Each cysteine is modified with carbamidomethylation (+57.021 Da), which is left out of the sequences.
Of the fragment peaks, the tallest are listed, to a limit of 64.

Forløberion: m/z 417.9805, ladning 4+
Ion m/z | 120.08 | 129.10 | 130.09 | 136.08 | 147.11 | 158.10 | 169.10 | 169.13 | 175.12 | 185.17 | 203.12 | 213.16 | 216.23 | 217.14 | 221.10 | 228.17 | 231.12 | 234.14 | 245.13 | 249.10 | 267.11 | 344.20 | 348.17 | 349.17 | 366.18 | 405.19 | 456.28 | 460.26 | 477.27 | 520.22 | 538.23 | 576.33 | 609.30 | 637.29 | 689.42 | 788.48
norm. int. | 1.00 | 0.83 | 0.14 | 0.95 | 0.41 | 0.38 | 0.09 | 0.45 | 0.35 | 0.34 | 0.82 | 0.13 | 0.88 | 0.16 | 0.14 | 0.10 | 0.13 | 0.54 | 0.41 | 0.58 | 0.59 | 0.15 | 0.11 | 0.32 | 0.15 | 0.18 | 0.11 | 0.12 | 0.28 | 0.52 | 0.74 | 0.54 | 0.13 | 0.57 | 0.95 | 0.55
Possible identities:
- EHVGDVLMVIVKDSK (prob. 0.99)
Mods: none; Molecular formula: C73H125N19O23S; Theoretical neutral mass: 1667.8916 Da; Mass error: +0.7 ppm; Share of listed intensity explained: 71%; Species: Streptococcus mutans; Observed mass: 1667.893 Da
Peaks accounted for:
| m/z | ion |
|---|---|
| 129.10 | y1-18 |
| 130.09 | y1-17 |
| 147.11 | y1 |
| 185.17 | VL-28 internal |
| 203.12 | MV-28 internal |
| 213.16 | VL internal |
| 217.14 | LM-28 internal |
| 228.17 | VK internal |
| 231.12 | MV internal |
| 234.14 | y2 |
| 245.13 | LM internal |
| 249.10 | b2-18 |
| 267.11 | b2 |
| 344.20 | VLM internal |
| 348.17 | b3-18 |
| 349.17 | y3 |
| 366.18 | b3 |
| 405.19 | b4-18 |
| 456.28 | IVKD internal |
| 460.26 | y8^2 |
| 477.27 | y4 |
| 520.22 | b5-18 |
| 538.23 | b5 |
| 576.33 | y5 |
| 609.30 | a6 |
| 637.29 | b6 |
| 689.42 | y6 |
| 788.48 | y7 |

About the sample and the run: The sample analysed here came from Streptococcus mutans serotype C. Recorded for this sample: material: cytoplasmic membrane; medium: Terleckyj defined medium; genotype: srtA deletion. The peptides come from proteins digested with trypsin. Mass spectrometer: Q Exactive HF.